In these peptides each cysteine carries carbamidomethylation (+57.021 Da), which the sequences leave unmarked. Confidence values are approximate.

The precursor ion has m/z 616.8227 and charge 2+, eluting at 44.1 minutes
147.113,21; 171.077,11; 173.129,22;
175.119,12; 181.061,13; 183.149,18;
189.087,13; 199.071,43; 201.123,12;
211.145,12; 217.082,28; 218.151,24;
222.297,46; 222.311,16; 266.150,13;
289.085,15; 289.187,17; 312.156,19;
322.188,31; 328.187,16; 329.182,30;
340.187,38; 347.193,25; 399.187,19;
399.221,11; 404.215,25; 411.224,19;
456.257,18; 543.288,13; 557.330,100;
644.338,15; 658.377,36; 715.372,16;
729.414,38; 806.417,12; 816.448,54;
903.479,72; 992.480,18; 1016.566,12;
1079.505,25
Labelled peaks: y1 +K 147.113 | y2 +A 218.151 | y3 +E 347.193 | y5 +PI 557.330 | y6 +T 658.377 | y7 +A 729.414 | y8 +S 816.448 | y9 +S 903.479 | y10 +L 1016.566 | b2 +ES 217.082 | y2-NH3 201.123 | y3-H2O 329.182 | b2-H2O 199.071 | b3-H2O 312.156 | b4-H2O 399.187 | a2 189.087 | int PI-CO 183.149 | int PI 211.145 | int PIE 340.187 | int PIEA 411.224
Top hit: ESLSSATPIEAK
Confidence in the match: very high
Other contenders: none close
Molecular formula: C52H89N13O21
Monoisotopic mass: 1231.6296 Da
Share of listed intensity explained: 63%
Bonds covered: 9 of 11
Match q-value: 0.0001
From protein: Uncharacterized protein yqjG (KK1_006799, A0A151U4C6)
Protein's organism: Cajanus cajan
Measured neutral mass: 1231.631 Da
Order not fixed by the main ion series: E1-S2, P8-I9

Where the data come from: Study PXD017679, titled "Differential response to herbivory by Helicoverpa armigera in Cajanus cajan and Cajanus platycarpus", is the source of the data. Organism(s): Cajanus cajan. Peptides were generated by digestion with trypsin. Acquired on Q Exactive HF.